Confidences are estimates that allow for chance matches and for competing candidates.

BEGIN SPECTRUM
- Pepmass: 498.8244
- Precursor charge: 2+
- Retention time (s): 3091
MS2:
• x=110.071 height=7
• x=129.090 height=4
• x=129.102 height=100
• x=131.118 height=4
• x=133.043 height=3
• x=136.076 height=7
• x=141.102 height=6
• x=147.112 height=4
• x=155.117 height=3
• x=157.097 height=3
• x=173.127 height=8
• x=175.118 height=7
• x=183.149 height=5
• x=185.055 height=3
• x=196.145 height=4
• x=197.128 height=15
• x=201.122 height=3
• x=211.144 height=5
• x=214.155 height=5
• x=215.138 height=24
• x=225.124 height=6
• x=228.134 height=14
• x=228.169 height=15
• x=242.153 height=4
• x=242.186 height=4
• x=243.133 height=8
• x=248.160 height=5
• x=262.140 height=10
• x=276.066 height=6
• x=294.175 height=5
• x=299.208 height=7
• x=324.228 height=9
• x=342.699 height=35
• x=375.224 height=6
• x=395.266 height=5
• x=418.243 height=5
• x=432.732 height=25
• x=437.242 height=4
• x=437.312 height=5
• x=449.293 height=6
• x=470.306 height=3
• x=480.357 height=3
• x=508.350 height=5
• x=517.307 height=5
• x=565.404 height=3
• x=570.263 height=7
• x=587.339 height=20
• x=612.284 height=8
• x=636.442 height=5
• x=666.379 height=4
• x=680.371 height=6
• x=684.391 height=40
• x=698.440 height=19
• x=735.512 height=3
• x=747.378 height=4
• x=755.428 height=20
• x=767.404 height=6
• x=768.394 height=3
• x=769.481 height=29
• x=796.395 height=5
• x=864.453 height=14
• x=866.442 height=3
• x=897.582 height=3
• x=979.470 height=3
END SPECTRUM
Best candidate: VKAPLLLKD [99%]
Mods: none; Monoisotopic mass: 995.6379 Da; Precursor error: -3.7 ppm; Matched intensity: 16%; Cleavages seen: 5 of 8; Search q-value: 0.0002; Protein match: protein deglycase (Park7, G3IEU2); Position in protein: 181-189; Precursor neutral mass: 995.634 Da; Order not shown by the fragments: P4-L6, K8-D9
What each peak is: 211.144: b2-NH3 | 228.169: b2 | 262.140: y2 | 299.208: b3 | 375.224: y3 | 449.293: y8²⁺ | 698.440: y6 | 735.512: b7 | 769.481: y7 | 897.582: y8

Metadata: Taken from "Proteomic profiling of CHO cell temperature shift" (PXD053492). The sample was prepared from Cricetulus griseus. Sample details: strain: CHO-K1 (monoclonal antibody producing); material: cells; medium: SFM-II; treatment: temperature shift to 31 °C. The sample was digested using trypsin. Mass spectrometer Orbitrap Eclipse, fragmentation HCD.